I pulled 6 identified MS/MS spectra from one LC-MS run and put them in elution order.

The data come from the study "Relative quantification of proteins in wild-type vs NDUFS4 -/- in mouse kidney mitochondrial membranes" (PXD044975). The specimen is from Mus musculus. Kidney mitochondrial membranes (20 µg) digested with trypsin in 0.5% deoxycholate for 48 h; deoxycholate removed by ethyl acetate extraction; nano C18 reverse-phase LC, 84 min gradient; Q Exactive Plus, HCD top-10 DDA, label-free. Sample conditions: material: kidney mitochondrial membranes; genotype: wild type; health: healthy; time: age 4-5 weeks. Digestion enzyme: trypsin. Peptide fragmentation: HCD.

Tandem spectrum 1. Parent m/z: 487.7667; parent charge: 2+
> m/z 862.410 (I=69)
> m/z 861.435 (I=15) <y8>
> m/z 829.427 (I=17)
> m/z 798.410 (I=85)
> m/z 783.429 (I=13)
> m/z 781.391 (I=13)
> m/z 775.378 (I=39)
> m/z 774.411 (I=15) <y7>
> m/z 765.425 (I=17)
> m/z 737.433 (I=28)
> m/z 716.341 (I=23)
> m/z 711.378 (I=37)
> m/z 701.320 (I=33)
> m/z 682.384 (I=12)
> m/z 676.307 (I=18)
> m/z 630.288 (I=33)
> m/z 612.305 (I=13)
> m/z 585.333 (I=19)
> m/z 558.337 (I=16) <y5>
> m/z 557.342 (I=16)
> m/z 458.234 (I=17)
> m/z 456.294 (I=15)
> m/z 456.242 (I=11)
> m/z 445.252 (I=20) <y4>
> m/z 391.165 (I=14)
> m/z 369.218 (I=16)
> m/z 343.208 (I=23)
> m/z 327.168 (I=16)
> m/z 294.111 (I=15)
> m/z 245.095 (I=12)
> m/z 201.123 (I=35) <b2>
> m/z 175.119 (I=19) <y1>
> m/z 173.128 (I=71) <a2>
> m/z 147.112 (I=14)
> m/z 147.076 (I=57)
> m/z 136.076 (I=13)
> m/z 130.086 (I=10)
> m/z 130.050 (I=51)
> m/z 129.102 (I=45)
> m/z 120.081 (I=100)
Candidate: LSSELAQAR
Estimated confidence: high, 85%
Also possible: something unlisted - very low, 15%
Chemical formula: C40H71N13O15 | Precursor mass error: -0.4 ppm | Bond coverage: 5 of 8 | Protein match: Radixin (Rdx, P26043) | Cleavage: one end was not made by the enzyme

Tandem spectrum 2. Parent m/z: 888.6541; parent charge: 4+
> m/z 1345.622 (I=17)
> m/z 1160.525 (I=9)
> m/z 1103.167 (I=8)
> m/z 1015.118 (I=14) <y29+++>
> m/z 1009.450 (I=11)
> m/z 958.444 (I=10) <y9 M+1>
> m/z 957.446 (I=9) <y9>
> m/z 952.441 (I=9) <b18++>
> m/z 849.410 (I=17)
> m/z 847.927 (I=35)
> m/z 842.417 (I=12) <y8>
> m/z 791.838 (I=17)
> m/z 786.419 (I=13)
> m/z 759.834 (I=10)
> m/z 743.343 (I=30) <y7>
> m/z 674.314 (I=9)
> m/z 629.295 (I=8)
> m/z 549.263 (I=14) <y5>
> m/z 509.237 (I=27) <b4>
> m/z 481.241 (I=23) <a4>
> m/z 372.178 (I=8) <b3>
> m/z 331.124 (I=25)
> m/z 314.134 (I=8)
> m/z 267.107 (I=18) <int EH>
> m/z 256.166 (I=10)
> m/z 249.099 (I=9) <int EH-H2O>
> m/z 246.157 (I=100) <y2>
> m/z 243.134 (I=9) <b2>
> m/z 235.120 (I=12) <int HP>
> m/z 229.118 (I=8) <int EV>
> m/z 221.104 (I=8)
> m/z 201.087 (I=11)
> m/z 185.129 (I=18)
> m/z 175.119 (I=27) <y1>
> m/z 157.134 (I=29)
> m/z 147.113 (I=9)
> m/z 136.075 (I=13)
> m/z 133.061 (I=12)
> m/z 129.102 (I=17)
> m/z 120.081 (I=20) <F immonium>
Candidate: LEEHPGGEEVLREQAGGDATENFEDVGHSTDAR
Estimated confidence: high, 90%
Chemical formula: C146H223N45O59 | Precursor mass error: +1.1 ppm | Bond coverage: 10 of 32 | Protein match: Cytochrome b5 (Cyb5a, P56395) | Cleavage: one end was not made by the enzyme

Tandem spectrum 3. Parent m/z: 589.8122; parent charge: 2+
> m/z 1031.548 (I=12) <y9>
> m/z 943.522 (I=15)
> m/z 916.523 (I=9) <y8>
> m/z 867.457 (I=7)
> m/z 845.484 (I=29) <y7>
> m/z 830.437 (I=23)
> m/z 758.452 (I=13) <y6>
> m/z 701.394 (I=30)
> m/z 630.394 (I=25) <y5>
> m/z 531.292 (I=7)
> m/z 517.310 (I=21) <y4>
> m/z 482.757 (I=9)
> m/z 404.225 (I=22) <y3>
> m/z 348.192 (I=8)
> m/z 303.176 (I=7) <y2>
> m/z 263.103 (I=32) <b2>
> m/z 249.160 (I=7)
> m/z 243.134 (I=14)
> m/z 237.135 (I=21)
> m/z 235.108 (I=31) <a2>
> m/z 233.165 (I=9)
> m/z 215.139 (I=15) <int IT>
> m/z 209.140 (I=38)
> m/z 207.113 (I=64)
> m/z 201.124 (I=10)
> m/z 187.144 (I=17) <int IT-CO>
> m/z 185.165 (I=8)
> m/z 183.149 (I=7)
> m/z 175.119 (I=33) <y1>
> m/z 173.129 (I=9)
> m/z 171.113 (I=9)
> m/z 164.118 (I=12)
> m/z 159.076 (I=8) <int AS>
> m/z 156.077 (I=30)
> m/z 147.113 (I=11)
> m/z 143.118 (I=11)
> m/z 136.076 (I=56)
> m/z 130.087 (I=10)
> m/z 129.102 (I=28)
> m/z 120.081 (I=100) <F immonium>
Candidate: FN[Deamidated]ASQLITQR
Estimated confidence: very high, 99%
Chemical formula: C51H83N15O17 | Precursor mass error: +0.6 ppm | Bond coverage: 9 of 9 | Protein match: Prohibitin-2 (Phb2, O35129)

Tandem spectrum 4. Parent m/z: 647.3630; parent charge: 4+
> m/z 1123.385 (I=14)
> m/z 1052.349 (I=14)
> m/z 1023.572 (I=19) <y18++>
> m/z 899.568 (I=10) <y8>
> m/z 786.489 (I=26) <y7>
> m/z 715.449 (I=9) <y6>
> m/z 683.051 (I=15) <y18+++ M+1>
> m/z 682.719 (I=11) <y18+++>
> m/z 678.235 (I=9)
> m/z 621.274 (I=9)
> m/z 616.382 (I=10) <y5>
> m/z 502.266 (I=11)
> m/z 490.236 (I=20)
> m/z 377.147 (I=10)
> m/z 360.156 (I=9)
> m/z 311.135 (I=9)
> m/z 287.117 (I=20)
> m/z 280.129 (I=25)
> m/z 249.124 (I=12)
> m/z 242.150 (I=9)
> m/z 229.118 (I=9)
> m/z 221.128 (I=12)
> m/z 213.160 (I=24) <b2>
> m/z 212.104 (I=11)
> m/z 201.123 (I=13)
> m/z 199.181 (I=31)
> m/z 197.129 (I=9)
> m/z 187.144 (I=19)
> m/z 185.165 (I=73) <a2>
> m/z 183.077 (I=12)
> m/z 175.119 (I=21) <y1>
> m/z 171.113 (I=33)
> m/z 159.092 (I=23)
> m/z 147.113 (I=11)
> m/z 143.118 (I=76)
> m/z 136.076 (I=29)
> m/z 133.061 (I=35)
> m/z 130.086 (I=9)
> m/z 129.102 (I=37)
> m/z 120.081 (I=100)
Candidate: LVEAQPNVDKLVEDHLAVQSLIR
Estimated confidence: high, 90%
Chemical formula: C114H192N32O36 | Precursor mass error: +2.0 ppm | Bond coverage: 7 of 22 | Protein match: 2-oxoglutarate dehydrogenase complex component E1 (Ogdh, Q60597) | Cleavage: one end was not made by the enzyme

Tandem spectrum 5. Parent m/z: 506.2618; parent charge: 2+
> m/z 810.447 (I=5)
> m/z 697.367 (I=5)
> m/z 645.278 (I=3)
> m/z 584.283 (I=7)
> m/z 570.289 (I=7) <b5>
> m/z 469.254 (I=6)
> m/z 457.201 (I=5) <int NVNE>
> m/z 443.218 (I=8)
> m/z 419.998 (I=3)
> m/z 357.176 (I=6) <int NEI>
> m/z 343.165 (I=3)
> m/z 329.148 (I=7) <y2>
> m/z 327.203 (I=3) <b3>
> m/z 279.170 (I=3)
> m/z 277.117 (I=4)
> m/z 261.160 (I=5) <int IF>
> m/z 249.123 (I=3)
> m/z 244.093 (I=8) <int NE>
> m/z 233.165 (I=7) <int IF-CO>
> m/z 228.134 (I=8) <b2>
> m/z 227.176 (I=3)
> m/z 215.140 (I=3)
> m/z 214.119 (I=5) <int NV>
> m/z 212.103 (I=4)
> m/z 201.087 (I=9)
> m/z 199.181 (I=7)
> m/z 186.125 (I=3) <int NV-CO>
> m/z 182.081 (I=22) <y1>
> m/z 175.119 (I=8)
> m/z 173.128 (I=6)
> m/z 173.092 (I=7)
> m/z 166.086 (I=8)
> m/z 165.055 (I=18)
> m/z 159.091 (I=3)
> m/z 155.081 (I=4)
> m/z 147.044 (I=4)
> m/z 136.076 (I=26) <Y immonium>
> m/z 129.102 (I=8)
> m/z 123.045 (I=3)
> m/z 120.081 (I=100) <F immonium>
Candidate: INVNEIFY
Estimated confidence: very high, 98%
Chemical formula: C48H70N10O14 | Precursor mass error: +1.7 ppm | Bond coverage: 5 of 7 | Cleavage: one end was not made by the enzyme

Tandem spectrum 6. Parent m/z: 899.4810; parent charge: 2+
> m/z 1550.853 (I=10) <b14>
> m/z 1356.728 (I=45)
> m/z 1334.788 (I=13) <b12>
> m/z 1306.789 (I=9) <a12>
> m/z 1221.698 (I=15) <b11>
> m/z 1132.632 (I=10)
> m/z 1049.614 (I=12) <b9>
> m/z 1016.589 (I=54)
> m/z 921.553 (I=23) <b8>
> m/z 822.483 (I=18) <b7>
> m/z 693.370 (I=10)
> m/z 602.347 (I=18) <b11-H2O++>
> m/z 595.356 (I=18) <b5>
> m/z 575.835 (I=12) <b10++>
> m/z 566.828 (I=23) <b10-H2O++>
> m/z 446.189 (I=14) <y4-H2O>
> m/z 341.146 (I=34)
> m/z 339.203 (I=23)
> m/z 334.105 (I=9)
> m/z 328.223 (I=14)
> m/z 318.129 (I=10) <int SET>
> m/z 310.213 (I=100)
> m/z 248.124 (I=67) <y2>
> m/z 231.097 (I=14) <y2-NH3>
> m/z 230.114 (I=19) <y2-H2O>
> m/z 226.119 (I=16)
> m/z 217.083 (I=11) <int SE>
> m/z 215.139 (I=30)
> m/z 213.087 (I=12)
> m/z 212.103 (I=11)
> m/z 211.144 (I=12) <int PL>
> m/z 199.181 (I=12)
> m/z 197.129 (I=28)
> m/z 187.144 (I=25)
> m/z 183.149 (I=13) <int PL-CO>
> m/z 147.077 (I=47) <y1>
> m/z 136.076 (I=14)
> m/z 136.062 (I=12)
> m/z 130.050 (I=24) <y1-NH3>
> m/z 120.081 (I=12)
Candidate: RPLIDQVVQTALSETQ
Estimated confidence: high, 90%
Chemical formula: C77H132N22O27 | Precursor mass error: -8.8 ppm | Bond coverage: 9 of 15 | Cleavage: one end was not made by the enzyme